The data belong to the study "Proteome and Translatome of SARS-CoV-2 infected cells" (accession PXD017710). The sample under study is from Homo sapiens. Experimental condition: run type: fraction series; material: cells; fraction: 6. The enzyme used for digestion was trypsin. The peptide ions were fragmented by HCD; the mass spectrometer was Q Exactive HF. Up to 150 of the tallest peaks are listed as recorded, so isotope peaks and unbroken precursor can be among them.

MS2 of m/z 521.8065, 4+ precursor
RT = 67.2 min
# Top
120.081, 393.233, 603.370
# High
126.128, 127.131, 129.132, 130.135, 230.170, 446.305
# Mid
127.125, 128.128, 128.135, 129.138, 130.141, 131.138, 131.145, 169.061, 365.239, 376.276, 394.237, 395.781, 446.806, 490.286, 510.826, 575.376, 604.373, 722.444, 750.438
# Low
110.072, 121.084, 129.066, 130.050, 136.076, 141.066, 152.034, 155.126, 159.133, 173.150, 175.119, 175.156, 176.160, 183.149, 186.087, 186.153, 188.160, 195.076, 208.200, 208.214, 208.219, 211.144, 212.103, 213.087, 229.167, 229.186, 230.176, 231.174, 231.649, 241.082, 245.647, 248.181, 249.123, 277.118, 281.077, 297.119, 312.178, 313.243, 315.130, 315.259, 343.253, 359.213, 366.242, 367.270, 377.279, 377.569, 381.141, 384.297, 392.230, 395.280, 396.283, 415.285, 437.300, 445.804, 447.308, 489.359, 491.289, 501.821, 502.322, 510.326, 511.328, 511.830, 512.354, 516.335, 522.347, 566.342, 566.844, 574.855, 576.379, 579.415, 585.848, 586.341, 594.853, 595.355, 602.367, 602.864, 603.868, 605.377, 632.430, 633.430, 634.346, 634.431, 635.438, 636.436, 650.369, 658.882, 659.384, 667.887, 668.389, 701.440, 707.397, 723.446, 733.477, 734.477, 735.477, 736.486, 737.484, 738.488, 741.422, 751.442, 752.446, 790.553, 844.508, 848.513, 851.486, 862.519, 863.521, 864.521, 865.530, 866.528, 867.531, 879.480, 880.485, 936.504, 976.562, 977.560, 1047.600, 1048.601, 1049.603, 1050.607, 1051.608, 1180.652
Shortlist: {"[TMT6plex]-YPLFEGQETGK[TMT6plex]K[TMT6plex]": "very high"}
Chemical formula: C88[13C]12H157N18[15N]3O26
Calculated monoisotopic mass: 2083.1922 Da
Precursor mass error: +2.2 ppm
Matched intensity: 83%
Bond coverage: 11 of 11
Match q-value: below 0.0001
Protein: Glycine--tRNA ligase (GARS1, P41250)
Protein's organism: Homo sapiens
Order not fixed by the main ion series: none
Fragment matches:
120.081  Imm-F
121.084  Imm-F M+1
126.128  reporter
127.125  reporter
127.131  reporter
128.128  reporter
128.135  reporter
129.132  reporter
129.138  reporter
130.135  reporter
130.141  reporter
131.138  reporter
131.145  reporter
136.076  Imm-Y
183.149  int. PL-CO
186.087  int. GQ
211.144  int. PL
230.170  whole tag
231.174  whole tag M+1
249.123  int. FE-CO
277.118  int. FE
297.119  int. EGQ-H2O
315.130  int. EGQ
365.239  a(1)+
366.242  a(1)+ M+1
367.270  y(2)++
376.276  y(1)+
377.279  y(1)+ M+1
393.233  b(1)+
394.237  b(1)+ M+1
395.781  y(3)++
396.283  y(3)++ M+1
415.285  int. GK[TMT6plex]
437.300  y(4)-H2O++
446.305  y(4)++
446.806  y(4)++ M+1
447.308  y(4)++ M+2
490.286  b(2)+
491.289  b(2)+ M+1
501.821  y(5)-H2O++
502.322  y(5)-H2O++ M+1
510.826  y(5)++
511.328  y(5)++ M+1
511.830  y(5)++ M+2
516.335  int. TGK[TMT6plex]
566.342  y(6)-NH3++
566.844  y(6)-NH3++ M+1
574.855  y(6)++
575.376  a(3)+
576.379  a(3)+ M+1
594.853  y(7)-NH3++
595.355  y(7)-NH3++ M+1
603.370  b(3)+
604.373  b(3)+ M+1
605.377  b(3)+ M+2
658.882  y(8)-H2O++
659.384  y(8)-H2O++ M+1
667.887  y(8)++
668.389  y(8)++ M+1
722.444  a(4)+
723.446  a(4)+ M+1
741.422  y(9)++
750.438  b(4)+
751.442  b(4)+ M+1
752.446  b(4)+ M+2
790.553  y(3)+
851.486  a(5)+
879.480  b(5)+
880.485  b(5)+ M+1
936.504  b(6)+